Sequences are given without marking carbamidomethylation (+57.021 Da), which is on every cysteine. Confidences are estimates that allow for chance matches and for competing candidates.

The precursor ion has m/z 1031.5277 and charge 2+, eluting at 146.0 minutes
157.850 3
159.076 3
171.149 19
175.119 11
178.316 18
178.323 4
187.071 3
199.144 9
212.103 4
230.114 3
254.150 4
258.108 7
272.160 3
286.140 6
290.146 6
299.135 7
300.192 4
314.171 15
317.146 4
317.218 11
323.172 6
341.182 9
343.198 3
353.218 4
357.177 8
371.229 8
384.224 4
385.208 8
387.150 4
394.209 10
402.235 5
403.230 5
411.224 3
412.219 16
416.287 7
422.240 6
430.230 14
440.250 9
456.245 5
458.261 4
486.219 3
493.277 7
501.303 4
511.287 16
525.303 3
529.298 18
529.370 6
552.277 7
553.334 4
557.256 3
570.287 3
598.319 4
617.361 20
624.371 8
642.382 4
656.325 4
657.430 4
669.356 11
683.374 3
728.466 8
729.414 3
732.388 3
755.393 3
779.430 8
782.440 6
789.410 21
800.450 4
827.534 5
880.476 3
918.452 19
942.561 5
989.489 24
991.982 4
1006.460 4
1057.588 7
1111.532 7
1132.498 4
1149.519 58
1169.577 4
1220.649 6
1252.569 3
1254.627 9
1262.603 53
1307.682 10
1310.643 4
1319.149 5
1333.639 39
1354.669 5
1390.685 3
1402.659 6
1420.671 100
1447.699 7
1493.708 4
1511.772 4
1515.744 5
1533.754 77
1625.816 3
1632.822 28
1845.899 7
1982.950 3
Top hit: ASASLVISALCAEGDTLIDR, probability 0.99
Formula: C86H148N24O32S
Precursor error: -0.2 ppm
Bonds covered: 17 of 19
Marked peaks:
b2: 159.076
y1: 175.119
EG internal: 187.071
b3-H2O: 212.103
b3: 230.114
ASL-H2O internal: 254.150
AEG internal: 258.108
ASL internal: 272.160
y2: 290.146
b4-H2O: 299.135
SLV internal: 300.192
b4: 317.146
ASLV internal: 371.229
a5: 402.235
y3: 403.230
b5-H2O: 412.219
b5: 430.230
a6: 501.303
b6-H2O: 511.287
b6: 529.298
y5: 617.361
b7-H2O: 624.371
b7: 642.382
b8: 729.414
y6: 732.388
b9-H2O: 782.440
y7: 789.410
b9: 800.450
y8: 918.452
y9: 989.489
y10-NH3: 1132.498
y10: 1149.519
y11: 1262.603
y12: 1333.639
y13-H2O: 1402.659
y13: 1420.671
y14-H2O: 1515.744
y14: 1533.754
y15: 1632.822

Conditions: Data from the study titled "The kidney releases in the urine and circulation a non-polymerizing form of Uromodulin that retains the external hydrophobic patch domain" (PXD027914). Conditions of this sample: organism: Homo sapiens; method: Orbitrap Fusion Lumos, trypsin digest, EThcD. The peptides result from digestion with trypsin. The spectra were recorded with HCD fragmentation.